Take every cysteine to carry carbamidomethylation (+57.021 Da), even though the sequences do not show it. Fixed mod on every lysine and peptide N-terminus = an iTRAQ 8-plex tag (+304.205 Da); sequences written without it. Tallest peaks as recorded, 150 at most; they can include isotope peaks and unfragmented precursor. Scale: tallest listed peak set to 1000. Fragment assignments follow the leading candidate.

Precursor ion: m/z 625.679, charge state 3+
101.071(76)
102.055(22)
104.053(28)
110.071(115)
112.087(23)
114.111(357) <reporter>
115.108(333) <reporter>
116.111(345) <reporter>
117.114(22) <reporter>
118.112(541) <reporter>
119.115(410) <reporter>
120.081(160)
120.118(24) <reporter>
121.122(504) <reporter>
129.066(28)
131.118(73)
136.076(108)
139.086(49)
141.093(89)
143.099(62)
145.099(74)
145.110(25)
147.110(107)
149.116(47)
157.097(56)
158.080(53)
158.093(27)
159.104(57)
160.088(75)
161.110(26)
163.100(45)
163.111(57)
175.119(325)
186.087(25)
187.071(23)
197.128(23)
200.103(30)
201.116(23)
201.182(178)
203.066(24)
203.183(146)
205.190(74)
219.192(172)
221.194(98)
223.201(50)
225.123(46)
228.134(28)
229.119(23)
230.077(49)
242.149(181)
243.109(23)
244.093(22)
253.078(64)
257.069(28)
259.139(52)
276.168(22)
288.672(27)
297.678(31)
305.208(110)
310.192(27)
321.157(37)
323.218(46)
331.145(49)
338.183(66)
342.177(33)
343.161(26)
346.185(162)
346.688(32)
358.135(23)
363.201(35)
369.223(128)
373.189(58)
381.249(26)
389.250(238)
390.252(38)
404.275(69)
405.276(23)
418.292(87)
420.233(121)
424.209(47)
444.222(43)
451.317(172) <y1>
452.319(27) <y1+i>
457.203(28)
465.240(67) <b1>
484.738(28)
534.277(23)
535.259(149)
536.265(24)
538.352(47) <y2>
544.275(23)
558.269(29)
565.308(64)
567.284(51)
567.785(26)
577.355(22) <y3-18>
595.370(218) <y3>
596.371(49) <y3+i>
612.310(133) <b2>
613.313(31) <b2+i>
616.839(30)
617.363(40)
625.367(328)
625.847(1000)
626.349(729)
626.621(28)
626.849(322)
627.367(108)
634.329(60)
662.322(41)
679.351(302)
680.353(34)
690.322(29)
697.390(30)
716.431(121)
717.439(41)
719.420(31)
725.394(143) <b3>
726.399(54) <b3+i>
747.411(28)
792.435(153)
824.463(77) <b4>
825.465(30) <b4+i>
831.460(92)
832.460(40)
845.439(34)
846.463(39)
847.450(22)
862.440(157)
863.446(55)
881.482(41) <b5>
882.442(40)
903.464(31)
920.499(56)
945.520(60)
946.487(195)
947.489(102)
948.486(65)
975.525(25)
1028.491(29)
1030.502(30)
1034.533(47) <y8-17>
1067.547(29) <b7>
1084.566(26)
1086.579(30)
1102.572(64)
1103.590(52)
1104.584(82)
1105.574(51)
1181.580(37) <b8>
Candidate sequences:
- CFIVGADNVGSK | good
Chemical formula: C68[13C]14H135N21[15N]2O24S | Monoisotopic mass: 1874.0181 Da | Bond coverage: 10 of 11 | Source protein: 60S acidic ribosomal protein P0 (C7M84_022653, A0A3R7T0I1) | Residues: 27-38 | Organism: Penaeus vannamei | Precursor neutral mass: 1874.015 Da | Order not fixed by the main ion series: A6-D7

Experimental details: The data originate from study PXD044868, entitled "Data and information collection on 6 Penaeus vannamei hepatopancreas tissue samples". The sample was taken from Penaeus vannamei. Sample details: material: hepatopancreas; treatment: white spot syndrome virus infection; time: 12 h post infection. Proteins were cut into peptides with trypsin. Data were collected on Q Exactive HF.